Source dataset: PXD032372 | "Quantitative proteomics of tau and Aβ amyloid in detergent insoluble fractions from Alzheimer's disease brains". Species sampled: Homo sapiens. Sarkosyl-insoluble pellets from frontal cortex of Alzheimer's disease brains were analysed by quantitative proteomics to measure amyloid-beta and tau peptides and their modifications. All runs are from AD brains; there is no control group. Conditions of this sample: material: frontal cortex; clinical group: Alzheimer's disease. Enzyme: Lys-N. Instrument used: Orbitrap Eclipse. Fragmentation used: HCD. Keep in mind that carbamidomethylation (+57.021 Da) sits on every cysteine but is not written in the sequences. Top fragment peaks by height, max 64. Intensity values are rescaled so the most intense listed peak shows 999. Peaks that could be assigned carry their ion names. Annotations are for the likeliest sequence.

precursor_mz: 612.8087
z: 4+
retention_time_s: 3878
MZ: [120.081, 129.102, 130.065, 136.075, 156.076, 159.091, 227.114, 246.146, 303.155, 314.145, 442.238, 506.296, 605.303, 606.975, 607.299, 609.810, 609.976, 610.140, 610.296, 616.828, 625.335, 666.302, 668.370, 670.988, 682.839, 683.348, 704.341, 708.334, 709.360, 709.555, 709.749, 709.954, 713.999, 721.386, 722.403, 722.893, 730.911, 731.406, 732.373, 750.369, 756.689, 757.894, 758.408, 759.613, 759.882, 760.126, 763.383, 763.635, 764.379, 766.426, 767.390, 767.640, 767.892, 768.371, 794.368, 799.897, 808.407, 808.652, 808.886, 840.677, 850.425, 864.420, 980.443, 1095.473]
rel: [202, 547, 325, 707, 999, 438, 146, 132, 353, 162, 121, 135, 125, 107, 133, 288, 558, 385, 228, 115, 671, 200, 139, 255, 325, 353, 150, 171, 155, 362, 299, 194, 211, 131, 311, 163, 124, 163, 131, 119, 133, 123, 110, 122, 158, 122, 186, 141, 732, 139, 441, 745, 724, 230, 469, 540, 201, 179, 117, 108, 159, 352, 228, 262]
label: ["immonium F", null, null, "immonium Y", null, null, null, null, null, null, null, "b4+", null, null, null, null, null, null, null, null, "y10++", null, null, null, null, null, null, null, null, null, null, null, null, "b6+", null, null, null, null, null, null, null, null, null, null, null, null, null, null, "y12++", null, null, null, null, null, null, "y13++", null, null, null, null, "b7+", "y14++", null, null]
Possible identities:
- KYTISQEAYDQRQDTVRSFL 0.90
Precursor error: -1.0 ppm
Intensity explained: 21%
Bonds covered: 5 of 19
Protein: Tubulin-folding cofactor B (TBCB, Q99426)
Protein positions: 106-125
Taxon: Homo sapiens
Precursor neutral mass: 2447.206 Da
Order taken from the database: K1-I4, S5-Q6, Y9-D10, Q11-L20